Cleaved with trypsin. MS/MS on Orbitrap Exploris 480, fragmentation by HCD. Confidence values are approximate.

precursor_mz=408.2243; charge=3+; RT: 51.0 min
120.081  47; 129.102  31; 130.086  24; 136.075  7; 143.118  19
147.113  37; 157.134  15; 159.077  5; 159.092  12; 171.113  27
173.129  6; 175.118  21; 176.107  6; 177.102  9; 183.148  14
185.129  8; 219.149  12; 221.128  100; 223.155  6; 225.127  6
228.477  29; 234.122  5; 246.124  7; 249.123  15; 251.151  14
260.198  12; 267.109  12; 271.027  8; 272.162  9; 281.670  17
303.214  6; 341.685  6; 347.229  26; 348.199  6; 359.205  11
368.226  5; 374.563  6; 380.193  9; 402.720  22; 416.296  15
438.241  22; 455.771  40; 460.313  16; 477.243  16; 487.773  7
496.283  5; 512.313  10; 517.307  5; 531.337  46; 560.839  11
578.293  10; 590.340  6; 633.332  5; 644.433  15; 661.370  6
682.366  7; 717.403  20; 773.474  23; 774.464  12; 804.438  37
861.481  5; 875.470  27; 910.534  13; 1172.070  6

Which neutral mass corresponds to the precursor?
1221.651 Da, where the mass equals 3 times (m/z − 1.00728).

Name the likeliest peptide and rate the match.
TFVASWDLKR
Confidence in the match: secure

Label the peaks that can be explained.
221.128 -> a2, 120.081 -> immonium F, 804.438 -> y6, 875.470 -> y7, 438.241 -> y7^2, 402.720 -> y6^2, 175.118 -> y1, 717.403 -> y5, 416.296 -> y3, 249.123 -> b2, 159.092 -> immonium W, 359.205 -> y5^2, 487.773 -> y8^2, 303.214 -> y2

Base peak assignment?
You are looking at a2 at m/z 221.128, which corresponds to the first 2 residues (TF), charge 1+, minus CO.

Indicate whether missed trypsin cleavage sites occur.
Cleavage was missed after K9, for a total of 1.